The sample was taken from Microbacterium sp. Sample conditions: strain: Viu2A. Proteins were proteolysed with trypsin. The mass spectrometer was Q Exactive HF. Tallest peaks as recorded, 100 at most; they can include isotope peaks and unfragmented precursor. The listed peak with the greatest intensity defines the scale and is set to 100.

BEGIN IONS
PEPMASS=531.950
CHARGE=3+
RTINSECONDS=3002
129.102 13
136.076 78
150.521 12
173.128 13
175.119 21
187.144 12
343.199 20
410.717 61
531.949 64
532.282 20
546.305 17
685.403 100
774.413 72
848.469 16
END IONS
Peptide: REFIIDSSDRLSR
P(correct): 0.90
Not ruled out: none
Monoisotopic mass: 1592.8271 Da
Matched intensity: 49%
Cleavages seen: 3 of 12
Measured neutral mass: 1592.828 Da
Stretches of unproven order: R1-I4, I5-D6, S7-S12
Peak assignments: y1+ = 175.119 | y7++ = 410.717 | parent+++ = 531.949 | parent+++ isotope = 532.282 | b4+ = 546.305 | b6+ = 774.413